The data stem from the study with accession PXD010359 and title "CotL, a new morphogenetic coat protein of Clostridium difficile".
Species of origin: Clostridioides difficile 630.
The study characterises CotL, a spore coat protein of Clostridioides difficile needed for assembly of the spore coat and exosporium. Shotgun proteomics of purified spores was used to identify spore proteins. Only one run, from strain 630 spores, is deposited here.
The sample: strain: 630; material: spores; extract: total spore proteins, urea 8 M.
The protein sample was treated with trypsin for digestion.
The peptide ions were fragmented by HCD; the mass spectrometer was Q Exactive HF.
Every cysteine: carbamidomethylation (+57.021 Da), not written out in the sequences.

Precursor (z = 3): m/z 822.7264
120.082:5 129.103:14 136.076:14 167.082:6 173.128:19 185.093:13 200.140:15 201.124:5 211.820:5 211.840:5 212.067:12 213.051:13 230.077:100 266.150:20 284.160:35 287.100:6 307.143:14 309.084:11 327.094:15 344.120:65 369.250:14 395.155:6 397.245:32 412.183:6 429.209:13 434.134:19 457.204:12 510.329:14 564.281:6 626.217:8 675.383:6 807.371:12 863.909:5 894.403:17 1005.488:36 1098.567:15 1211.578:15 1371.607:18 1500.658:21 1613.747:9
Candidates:
1) DNNIPSVLIECGFLSNEKECK [0.99]
Mods: only the fixed ones
Calculated monoisotopic mass: 2465.1567 Da
Precursor mass error: +0.3 ppm
Matched intensity: 81%
Protein: Germination-specific N-acetylmuramoyl-L-alanine amidase, Autolysin (cwlD, Q18CJ4)
Location: 190-210
Precursor neutral mass: 2465.157 Da
Stretches of unproven order: D1-N2, P5-V7, G12-L14, N16-E17, K18-E19, C20-K21
Assigned peaks:
120.082 5 F immonium
129.103 14 y1-18
136.076 14 ?
167.082 6 PS-18 internal
173.128 19 LS-28 internal
185.093 13 PS internal
200.140 15 ?
201.124 5 LS internal
211.820 5 ?
211.840 5 ?
212.067 12 b2-18
213.051 13 b2-17
230.077 100 b2
266.150 20 PSV-18 internal
284.160 35 PSV internal
287.100 6 ?
307.143 14 y2
309.084 11 ?
327.094 15 b3-17
344.120 65 b3
369.250 14 ?
395.155 6 ?
397.245 32 IPSV internal
412.183 6 ?
429.209 13 a4
434.134 19 ?
457.204 12 b4
510.329 14 PSVLI internal
564.281 6 y4
626.217 8 ?
675.383 6 ?
807.371 12 y6
863.909 5 y14^2
894.403 17 y7
1005.488 36 y17^2
1098.567 15 ?
1211.578 15 y10
1371.607 18 y11
1500.658 21 y12
1613.747 9 y13